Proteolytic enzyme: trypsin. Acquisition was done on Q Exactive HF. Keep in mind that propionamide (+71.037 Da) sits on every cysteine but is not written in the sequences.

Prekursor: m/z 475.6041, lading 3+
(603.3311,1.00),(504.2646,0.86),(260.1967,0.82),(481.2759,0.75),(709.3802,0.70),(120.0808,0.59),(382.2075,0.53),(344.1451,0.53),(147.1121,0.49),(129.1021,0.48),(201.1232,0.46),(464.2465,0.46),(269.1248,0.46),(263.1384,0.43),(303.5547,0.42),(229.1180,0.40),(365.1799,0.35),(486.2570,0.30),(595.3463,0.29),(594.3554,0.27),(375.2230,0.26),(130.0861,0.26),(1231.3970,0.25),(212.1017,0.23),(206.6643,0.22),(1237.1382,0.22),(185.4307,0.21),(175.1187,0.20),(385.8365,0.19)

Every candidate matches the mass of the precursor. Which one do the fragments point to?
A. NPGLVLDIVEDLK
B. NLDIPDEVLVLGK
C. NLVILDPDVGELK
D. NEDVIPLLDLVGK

Answer: A (NPGLVLDIVEDLK).

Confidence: very strong
Fragment ions:
147.1121 → y1
260.1967 → y2
375.2230 → y3
504.2646 → y4
603.3311 → y5
212.1017 → b2
269.1248 → b3
382.2075 → b4
481.2759 → b5
594.3554 → b6
709.3802 → b7
129.1021 → y1-H2O
130.0861 → y1-NH3
486.2570 → y4-H2O
365.1799 → b4-NH3
464.2465 → b5-NH3
201.1232 → int LD-CO
229.1180 → int LD
344.1451 → int VED
595.3463 → int PGLVLD